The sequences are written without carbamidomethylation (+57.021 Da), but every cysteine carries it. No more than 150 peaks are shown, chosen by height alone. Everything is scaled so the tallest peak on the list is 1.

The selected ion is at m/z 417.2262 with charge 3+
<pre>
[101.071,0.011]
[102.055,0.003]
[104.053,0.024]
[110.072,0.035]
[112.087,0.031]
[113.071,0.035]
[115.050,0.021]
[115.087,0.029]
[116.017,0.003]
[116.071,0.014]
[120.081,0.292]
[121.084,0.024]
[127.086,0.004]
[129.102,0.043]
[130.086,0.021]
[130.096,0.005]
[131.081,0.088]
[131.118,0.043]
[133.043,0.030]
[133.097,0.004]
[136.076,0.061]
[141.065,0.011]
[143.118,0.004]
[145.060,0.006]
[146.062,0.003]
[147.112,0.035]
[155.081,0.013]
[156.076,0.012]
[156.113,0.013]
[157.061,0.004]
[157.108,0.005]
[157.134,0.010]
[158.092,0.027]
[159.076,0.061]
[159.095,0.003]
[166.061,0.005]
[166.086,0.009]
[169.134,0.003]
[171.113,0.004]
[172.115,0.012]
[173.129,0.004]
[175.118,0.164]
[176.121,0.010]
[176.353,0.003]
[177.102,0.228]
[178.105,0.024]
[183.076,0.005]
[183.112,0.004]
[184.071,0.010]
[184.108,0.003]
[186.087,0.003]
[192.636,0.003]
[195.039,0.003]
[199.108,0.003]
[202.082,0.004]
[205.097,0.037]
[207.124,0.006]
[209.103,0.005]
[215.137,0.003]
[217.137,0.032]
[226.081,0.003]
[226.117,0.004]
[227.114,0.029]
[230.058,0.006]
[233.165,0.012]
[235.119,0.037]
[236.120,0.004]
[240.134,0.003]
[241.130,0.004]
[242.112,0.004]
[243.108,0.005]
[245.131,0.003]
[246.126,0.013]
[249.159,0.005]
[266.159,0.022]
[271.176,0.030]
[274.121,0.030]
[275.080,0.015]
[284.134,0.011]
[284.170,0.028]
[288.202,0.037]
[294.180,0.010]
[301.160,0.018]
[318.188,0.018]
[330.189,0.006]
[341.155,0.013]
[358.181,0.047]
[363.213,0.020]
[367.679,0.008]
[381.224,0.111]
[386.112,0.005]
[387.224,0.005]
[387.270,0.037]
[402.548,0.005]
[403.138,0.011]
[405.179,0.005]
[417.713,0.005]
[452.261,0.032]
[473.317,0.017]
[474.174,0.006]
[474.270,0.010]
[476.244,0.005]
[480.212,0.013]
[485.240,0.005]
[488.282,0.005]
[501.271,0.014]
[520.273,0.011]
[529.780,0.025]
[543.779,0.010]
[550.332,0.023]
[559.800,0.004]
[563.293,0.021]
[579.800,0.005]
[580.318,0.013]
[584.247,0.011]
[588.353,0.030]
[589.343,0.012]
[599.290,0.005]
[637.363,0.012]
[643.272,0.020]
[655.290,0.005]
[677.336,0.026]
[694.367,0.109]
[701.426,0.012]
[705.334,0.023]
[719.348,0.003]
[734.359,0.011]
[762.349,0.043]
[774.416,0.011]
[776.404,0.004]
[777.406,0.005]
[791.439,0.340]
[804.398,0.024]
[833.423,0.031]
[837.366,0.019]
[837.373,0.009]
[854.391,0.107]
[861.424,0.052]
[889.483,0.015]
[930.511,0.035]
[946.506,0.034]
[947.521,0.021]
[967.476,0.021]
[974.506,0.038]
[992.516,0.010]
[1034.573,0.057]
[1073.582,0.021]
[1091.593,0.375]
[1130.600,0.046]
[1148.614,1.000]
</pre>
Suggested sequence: TGGSRPGSYVLR
Confidence: 99%
PTMs: none
Formula: C53H88N18O17
Mass error: -0.6 ppm
Intensity explained: 52%
Backbone bonds with an ion: 10 of 11
Protein: Tyrosine-protein kinase JAK3 (JAK3, P52333)
Residues whose order the peaks leave open: P6-G7
Ions assigned: 175.118 is y1 +R, 288.202 is y2 +L, 387.270 is y3 +V, 550.332 is y4 +Y, 637.363 is y5 +S, 791.439 is y7 +PG, 474.270 is y8++ +R, 1034.573 is y9 +S, 1091.593 is y10 +G, 1148.614 is y11 +G, 159.076 is b2 +TG, 157.108 is y1-H2O, 158.092 is y1-NH3, 271.176 is y2-NH3, 774.416 is y7-NH3, 930.511 is y8-NH3, 1073.582 is y10-H2O, 1130.600 is y11-H2O, 141.065 is b2-H2O, 131.081 is a2, 115.050 is int GG, 127.086 is int PG-CO, 145.060 is int GS, 155.081 is int PG, 184.071 is int GGS-H2O, 202.082 is int GGS, 242.112 is int PGS, 301.160 is int GSR, 358.181 is int GGSR, 405.179 is int PGSY, 112.087 is immonium R-NH3, 136.076 is immonium Y, 159.095 is y1-NH3 isotope, 176.121 is y1 isotope

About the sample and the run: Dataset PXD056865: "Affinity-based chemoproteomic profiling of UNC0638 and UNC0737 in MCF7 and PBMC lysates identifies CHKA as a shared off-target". The specimen is from Homo sapiens. Sample conditions: strain: peripheral blood mononuclear cells; material: whole cell lysate; extract: affinity pull-down on immobilised UNC0965 (biotinylated UNC0638). Protein cleavage by trypsin. Note that the instrument was Q Exactive. Fragment m/z values are singly charged equivalents where a charge could be assigned, and as recorded otherwise.